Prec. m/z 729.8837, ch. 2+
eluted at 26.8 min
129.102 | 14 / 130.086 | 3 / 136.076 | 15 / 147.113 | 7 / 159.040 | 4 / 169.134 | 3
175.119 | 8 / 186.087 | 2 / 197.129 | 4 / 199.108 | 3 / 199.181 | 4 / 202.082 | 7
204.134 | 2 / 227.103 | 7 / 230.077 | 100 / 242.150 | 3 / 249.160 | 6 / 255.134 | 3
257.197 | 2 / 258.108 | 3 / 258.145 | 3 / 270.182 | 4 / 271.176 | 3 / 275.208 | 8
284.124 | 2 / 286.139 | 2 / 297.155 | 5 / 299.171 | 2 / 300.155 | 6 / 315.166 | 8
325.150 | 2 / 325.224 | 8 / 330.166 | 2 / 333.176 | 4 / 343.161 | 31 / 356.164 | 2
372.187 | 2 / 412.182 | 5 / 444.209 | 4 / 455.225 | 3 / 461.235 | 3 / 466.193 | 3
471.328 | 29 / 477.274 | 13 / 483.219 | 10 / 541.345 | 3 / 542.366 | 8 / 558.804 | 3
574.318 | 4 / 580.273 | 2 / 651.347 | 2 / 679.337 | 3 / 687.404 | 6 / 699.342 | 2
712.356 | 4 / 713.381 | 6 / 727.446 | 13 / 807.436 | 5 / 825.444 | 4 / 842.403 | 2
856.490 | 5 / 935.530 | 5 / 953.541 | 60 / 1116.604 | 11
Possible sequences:
1) (+43.01)-N(+0.98)ALYPEGQAPVKK	99%
Mods: carbamylation on the N-terminus and deamidation on N1; Calculated mass: 1457.7514 Da; Matched intensity: 78%; Bonds covered: 10 of 12; Protein: Transgelin-2 (TAGLN2, P37802); Stretches of unproven order: G7-Q8, P10-V11
Fragment annotation: y1 (147.113) | y2 (275.208) | y4 (471.328) | y5 (542.366) | y7 (727.446) | y8 (856.490) | y9 (953.541) | y9++ (477.274) | y10 (1116.604) | y10++ (558.804) | b1 (159.040) | b2 (230.077) | b3 (343.161) | y1-H2O (129.102) | y1-NH3 (130.086) | y2-H2O (257.197) | y9-H2O (935.530) | b3-H2O (325.150) | a2 (202.082) | a3 (315.166) | int. PV-CO (169.134) | int. GQ (186.087) | int. PV (197.129) | int. PE-CO (199.108) | int. PE (227.103) | int. PEG (284.124) | int. QAP (297.155) | int. PVK (325.224) | int. PEGQ (412.182) | int. PEGQA (483.219) | int. PEGQAP (580.273) | immonium Y (136.076)

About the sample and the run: Sample from Homo sapiens. The peptide ions were fragmented by HCD.